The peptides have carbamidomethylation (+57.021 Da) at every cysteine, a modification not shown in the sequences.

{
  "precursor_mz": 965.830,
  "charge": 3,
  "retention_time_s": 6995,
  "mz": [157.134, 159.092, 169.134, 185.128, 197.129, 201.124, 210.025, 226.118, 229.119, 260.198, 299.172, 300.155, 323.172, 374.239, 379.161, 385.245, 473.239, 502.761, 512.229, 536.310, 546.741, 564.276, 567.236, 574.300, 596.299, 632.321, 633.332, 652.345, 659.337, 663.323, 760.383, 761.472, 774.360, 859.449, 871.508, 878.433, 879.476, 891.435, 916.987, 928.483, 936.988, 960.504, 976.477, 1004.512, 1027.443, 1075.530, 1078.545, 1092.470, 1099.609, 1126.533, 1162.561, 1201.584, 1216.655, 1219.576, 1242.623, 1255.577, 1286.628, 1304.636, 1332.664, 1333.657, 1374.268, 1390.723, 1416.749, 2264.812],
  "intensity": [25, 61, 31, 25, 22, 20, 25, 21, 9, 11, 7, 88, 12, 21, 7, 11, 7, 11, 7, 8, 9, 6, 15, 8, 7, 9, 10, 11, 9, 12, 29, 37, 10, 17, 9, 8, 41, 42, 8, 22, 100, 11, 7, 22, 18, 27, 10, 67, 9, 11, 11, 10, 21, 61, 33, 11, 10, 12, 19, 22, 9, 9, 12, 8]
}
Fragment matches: y2+ = 260.198, y3+ = 374.239, y5+ = 632.321, y6+ = 760.383, y7+ = 859.449, y8+ = 960.504, y9+ = 1075.530, y10+ = 1162.561, y11+ = 1219.576, y12+ = 1332.664, b2+ = 185.128, b3+ = 300.155, b13++ = 652.345, b14+ = 1416.749, y11-H2O+ = 1201.584, b13-NH3+ = 1286.628, a2+ = 157.134, y12+ M+1 = 1333.657
Candidate: ALDLPTGAAHQVELFLGSDTVQEENIK
Confidence in the match: 0.99
Alternative assignments: n/a
Intensity explained: 33%; Cleavages seen: 14 of 26; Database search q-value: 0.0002; Neutral mass: 2894.468 Da; Residues whose order the peaks leave open: A1-L2, L4-E13, I26-K27

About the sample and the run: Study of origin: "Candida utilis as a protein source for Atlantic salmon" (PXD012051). The specimen is from Salmo salar. Sample details: material: blood plasma. The protein sample was treated with trypsin for digestion. Measured on Q Exactive.